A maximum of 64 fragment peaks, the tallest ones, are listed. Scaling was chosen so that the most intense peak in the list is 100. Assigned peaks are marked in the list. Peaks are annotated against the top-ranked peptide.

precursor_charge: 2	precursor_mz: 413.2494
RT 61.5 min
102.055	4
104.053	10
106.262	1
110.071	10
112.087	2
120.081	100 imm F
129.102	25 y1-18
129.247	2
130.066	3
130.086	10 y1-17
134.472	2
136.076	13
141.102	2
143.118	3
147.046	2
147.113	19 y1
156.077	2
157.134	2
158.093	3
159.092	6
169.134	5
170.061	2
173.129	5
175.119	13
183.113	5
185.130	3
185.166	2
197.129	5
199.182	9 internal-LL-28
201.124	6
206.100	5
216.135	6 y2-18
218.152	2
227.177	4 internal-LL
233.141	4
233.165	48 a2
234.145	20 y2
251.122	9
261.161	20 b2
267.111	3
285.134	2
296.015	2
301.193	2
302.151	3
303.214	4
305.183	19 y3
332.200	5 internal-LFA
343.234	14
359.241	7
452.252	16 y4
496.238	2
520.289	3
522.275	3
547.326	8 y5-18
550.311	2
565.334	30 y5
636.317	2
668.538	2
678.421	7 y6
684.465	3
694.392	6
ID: FLLFASK (confidence 0.99)
Elemental formula: C42H64N8O9; Monoisotopic mass: 824.4796 Da; Share of listed intensity explained: 64%; Bonds covered: 6 of 6; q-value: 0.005; Neutral mass: 824.484 Da

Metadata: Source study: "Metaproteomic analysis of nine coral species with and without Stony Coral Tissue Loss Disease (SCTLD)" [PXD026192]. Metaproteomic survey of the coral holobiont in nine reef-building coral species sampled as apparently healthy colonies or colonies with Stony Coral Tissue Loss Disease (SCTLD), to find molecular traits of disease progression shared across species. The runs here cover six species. Sample details: organism: Diploria labyrinthiformis; material: coral nubbin (tissue with skeleton). Enzyme: trypsin. For these measurements the instrument was Orbitrap Fusion Lumos.